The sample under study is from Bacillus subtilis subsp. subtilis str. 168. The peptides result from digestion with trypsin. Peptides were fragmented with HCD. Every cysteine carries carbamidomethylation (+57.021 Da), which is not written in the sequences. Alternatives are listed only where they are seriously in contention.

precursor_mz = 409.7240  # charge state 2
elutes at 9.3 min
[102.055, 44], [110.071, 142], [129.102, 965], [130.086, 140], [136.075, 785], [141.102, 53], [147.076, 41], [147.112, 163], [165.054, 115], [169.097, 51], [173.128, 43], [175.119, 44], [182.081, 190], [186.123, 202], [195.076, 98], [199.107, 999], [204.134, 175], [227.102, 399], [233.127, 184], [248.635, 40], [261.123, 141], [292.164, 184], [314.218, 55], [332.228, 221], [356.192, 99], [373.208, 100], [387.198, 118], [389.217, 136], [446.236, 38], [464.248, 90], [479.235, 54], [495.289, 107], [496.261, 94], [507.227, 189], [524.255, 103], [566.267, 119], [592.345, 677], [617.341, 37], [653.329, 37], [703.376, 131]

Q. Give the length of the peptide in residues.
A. 7 amino acid residues.

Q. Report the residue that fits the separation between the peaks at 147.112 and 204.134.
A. The match is glycine (G): gap 57.022, residue mass 57.021.

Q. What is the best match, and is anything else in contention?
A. PEPYKGK (99%)

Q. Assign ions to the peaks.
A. a2 at 199.11, y1-H2O at 129.10, imm. Y at 136.08, y5 at 592.35, b2 at 227.10, y3 at 332.23, y2-H2O at 186.12, int. YK at 292.16, int. PY-CO at 233.13, y2 at 204.13, y1 at 147.11, int. PY at 261.12, y1-NH3 at 130.09, int. PYK at 389.22, y6-H2O at 703.38, y4 at 495.29, y3-H2O at 314.22, imm. E at 102.06, int. PYKG at 446.24

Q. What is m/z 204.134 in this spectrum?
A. m/z 204.134 is y2: the last 2 residues (GK), charge 1+.